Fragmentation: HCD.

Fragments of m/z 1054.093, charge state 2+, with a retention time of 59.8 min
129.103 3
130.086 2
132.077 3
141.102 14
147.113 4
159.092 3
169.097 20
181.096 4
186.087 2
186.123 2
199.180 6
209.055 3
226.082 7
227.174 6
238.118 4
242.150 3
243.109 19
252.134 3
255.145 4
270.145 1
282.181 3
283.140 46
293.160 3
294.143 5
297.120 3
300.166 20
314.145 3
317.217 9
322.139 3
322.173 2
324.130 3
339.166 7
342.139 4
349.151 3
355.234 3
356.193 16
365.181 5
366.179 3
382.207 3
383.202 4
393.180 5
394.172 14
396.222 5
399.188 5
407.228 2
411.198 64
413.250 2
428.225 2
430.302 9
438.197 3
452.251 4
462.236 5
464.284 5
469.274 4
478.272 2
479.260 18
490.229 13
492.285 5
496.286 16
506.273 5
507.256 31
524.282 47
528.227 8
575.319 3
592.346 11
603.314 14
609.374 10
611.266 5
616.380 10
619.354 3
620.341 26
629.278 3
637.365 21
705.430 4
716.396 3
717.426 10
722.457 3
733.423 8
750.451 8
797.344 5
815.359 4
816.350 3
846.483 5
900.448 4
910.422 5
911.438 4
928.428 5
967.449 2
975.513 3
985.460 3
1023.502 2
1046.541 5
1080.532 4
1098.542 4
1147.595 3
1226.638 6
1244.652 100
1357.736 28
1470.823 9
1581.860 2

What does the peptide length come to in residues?
Its length is 19 residues.

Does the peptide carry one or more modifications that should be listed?
The answer is no.

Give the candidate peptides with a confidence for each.
LLPANQIIPTAEETWLGLK, confident

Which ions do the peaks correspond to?
  1244.652 y11
  411.198 int(PANQ)
  524.282 int(PANQI)
  283.140 int(PAN)
  1357.736 y12
  620.341 b6-NH3
  637.365 b6
  356.193 int(NQI)
  717.426 y6
  609.374 a6
  616.380 y5
  430.302 y4
  1470.823 y13
  317.217 y3
  750.451 b7
  528.227 int(PTAEE)
  733.423 b7-NH3
  199.180 a2
  1226.638 y11-H2O
  227.174 b2
  1046.541 y9
  399.188 int(PTAE)
  396.222 int(LPAN)
  492.285 b5-NH3
  469.274 int(NQII)
  147.113 y1
  282.181 int(LPA)
  975.513 y8
  619.354 b6-H2O
  629.278 int(PTAEET)
  722.457 a7
  314.145 int(ANQ)
  1147.595 y10
  159.092 imm. W
  252.134 int(PTA-H2O)
  129.103 y1-H2O
  355.234 int(QII)
  1581.860 y14-NH3
  130.086 y1-NH3
  270.145 int(PTA)

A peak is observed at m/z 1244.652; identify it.
It is y11 at m/z 1244.652: the last 11 residues (PTAEETWLGLK), charge 1+.